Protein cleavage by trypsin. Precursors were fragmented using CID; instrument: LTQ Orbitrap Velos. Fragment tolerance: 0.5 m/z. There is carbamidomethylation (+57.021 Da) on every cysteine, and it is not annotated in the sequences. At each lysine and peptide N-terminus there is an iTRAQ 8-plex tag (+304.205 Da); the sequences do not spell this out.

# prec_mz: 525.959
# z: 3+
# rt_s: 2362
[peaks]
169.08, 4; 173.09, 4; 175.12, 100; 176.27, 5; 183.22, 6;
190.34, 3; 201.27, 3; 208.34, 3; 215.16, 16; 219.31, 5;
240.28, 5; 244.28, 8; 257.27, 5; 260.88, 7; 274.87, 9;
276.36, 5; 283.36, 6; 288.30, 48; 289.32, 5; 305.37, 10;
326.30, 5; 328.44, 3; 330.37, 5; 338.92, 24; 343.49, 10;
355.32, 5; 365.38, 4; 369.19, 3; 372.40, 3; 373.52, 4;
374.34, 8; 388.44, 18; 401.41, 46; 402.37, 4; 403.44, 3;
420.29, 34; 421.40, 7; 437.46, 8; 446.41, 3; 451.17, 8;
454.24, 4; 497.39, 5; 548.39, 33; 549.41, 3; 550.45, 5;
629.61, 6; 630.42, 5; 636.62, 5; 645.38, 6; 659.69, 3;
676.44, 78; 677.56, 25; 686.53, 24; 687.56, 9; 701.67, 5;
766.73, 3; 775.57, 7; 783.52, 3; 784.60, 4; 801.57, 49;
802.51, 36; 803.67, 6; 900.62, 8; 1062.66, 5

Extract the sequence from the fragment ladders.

The precursor appears at m/z 525.959 with charge 3+; its neutral mass is 1574.855 Da.

With water plus a proton (19.018) as the starting point, the y ladder from the C-terminus reads:
y1 175.12: +156.10 = R
y2 288.30: +113.18 = L/I
y3 401.41: +113.11 = L/I
y5 629.61: +228.20 = maybe D + L/I, or E + V, or M + P, or N + N; order not shown
y6 686.53: +56.92 = G
y7 801.57: +115.04 = D
y8 900.62: +99.05 = V
MH+ minus the last y ion: 675.24 = an unresolved gap

In the b series, reading runs from the N-terminus and begins at a proton (1.007):
b1 420.29: +419.28 = D with the terminal +304.21
b2 548.39: +128.10 = Q
b3 676.44: +128.05 = Q
b4 775.57: +99.13 = V
b ion 1062.66: +287.09 = maybe M + R, or T + W; order not shown

b 1062.66 plus y 629.61 differs from the neutral mass plus two protons by 115.40 = D
b 1062.66 plus y 401.41 differs from the neutral mass plus two protons by 112.80 = L/I

Answer: the peptide is DQQVDGDLLLR, with calculated mass 1574.857 Da. The masses do not tell L from I, so that choice is not read from the ladders.

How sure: near certain, 99%
Annotated peaks: 175.12 (y1); 201.27 (y3^2); 274.87 (b2^2); 288.30 (y2); 338.92 (b3^2); 388.44 (b4^2); 401.41 (y3); 402.37 (y3+i); 420.29 (b1); 421.40 (b1+i); 497.39 (y4-NH3); 548.39 (b2); 549.41 (b2+i); 629.61 (y5); 676.44 (b3); 677.56 (b3+i); 686.53 (y6); 687.56 (y6+i); 775.57 (b4); 783.52 (y7-H2O); 801.57 (y7); 900.62 (y8); 1062.66 (b7)